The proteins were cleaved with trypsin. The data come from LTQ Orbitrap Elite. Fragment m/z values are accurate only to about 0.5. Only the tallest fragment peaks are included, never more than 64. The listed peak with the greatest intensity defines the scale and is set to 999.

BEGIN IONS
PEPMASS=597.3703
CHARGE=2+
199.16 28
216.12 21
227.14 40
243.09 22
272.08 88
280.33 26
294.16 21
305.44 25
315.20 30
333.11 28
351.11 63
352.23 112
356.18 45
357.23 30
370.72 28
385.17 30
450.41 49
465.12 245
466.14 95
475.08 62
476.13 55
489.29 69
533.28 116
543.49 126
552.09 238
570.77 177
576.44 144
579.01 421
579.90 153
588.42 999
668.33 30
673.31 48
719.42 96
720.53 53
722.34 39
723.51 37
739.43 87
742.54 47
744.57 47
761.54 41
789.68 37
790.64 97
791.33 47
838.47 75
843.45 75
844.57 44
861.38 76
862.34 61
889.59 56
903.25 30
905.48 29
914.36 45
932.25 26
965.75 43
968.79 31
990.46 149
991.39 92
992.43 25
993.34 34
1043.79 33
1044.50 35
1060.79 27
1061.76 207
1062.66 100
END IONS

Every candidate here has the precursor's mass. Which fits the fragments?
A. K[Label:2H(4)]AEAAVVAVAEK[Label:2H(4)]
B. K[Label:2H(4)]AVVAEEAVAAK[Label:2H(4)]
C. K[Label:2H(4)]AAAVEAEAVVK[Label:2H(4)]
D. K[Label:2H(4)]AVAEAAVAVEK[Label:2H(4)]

A, i.e. K[Label:2H(4)]AEAAVVAVAEK[Label:2H(4)]. Matched b and y ions per candidate: 15 for A, 3 for B, 3 for C and 7 for D.

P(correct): 99%
Peak assignments: 315.20 [b3-H2O], 351.11 [y3], 475.08 [b5], 588.42 [precursor-H2O^2], 673.31 [b7], 719.42 [y7], 720.53 [y7 iso1], 744.57 [b8], 790.64 [y8], 861.38 [y9], 914.36 [b10], 990.46 [y10], 991.39 [y10 iso1], 1044.50 [y11-NH3], 1061.76 [y11], 1062.66 [y11 iso1]